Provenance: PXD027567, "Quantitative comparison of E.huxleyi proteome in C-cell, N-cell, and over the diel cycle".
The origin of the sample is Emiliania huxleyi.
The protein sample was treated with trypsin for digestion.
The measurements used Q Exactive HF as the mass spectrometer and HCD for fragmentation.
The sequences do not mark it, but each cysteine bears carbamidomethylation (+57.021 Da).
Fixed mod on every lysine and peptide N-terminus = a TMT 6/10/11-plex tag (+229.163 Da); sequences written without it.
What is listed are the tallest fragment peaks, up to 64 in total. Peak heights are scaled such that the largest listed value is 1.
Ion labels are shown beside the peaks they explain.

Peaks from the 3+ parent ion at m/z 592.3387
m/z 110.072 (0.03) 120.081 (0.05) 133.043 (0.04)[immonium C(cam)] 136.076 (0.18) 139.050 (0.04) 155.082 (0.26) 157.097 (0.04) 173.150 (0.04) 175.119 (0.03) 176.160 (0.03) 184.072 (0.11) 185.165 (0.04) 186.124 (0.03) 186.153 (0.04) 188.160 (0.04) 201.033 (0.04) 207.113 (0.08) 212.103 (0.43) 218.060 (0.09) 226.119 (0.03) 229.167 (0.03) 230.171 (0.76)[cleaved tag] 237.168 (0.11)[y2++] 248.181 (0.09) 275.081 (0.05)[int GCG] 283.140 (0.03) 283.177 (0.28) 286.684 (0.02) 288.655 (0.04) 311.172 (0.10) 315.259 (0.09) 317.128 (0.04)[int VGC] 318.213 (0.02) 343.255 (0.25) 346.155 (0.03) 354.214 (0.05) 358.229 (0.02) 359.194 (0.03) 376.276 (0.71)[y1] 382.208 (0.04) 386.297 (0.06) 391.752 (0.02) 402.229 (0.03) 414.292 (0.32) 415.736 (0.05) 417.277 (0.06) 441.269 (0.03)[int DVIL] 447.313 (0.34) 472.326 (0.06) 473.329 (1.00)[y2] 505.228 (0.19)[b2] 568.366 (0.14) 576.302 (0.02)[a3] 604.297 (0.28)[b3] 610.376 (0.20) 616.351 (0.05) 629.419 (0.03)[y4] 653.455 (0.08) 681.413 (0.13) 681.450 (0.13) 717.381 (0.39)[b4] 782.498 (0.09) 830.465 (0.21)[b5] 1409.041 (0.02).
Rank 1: CDVILVGCGVPK, probability 0.99
Modified residues: only the fixed ones | Molecular formula: C72[13C]8H137N17[15N]2O21S2 | Matched intensity: 46% | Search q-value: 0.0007 | Source protein: Gfo/Idh/MocA-like oxidoreductase N-terminal domain-containing protein (EHUX00137_LOCUS18979, A0A6V2RGI0) | Location: 54-65 | Taxon: Emiliania huxleyi | Neutral mass: 1773.994 Da | Order taken from the database: C1-D2, V6-C8, G9-V10